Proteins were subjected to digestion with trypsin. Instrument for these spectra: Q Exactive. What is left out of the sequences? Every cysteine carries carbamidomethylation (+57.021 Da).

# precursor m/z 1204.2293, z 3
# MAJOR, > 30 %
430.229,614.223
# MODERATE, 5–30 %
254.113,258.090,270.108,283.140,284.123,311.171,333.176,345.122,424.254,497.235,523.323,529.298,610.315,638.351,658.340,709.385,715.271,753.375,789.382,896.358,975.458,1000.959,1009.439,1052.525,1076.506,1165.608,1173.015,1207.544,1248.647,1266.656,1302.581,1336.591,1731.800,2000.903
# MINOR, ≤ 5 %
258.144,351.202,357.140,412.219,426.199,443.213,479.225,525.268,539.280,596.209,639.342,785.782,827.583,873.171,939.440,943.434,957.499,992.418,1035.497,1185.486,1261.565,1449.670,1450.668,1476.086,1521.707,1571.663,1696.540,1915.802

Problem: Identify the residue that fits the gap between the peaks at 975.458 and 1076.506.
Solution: A difference of 101.048 is observed; it matches threonine (T), residue mass 101.048.

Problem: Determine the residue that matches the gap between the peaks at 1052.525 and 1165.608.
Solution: Taking the difference yields 113.083, in agreement with leucine or isoleucine (L/I), residue mass 113.084.

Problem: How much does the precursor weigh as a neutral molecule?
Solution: 3609.666 Da [(m/z − 1.00728) × 3].

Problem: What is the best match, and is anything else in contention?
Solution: ADPNVIVDDLLTPCSPGDPNAIEMTWMEVPGEK - almost certain

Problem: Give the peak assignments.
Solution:
m/z 258.090: int(PC)
m/z 258.144: y2-H2O
m/z 270.108: int(PGD)
m/z 283.140: int(PNA)
m/z 284.123: b3
m/z 311.171: int(PNV)
m/z 333.176: y3
m/z 345.122: int(PCS)
m/z 357.140: int(SPGD)
m/z 412.219: y4-H2O
m/z 424.254: int(PNVI)
m/z 426.199: int(DPNV)
m/z 430.229: y4
m/z 443.213: int(IVDD)
m/z 479.225: b5-H2O
m/z 497.235: b5
m/z 523.323: int(PNVIV)
m/z 525.268: int(PNAIE)
m/z 529.298: y5
m/z 610.315: b6
m/z 614.223: int(PCSPGD)
m/z 638.351: int(PNVIVD)
m/z 658.340: y6
m/z 709.385: b7
m/z 789.382: y7
m/z 939.440: b9
m/z 975.458: y8
m/z 1000.959: y18²⁺
m/z 1035.497: b10-NH3
m/z 1052.525: b10
m/z 1076.506: y9
m/z 1165.608: b11
m/z 1173.015: y21²⁺
m/z 1207.544: y10
m/z 1248.647: b12-H2O
m/z 1266.656: b12
m/z 1336.591: y11
m/z 1449.670: y12
m/z 1450.668: y12 M+1
m/z 1731.800: y15
m/z 2000.903: y18

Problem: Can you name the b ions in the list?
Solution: b3, b5, b6, b7, b9, b10, b11 and b12.

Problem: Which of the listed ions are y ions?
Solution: y3, y4, y5, y6, y7, y8, y9, y10, y11, y12, y15, y18 and y21.

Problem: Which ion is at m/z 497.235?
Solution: Assignment for m/z 497.235: b5, i.e. the first 5 residues (ADPNV), charge 1+.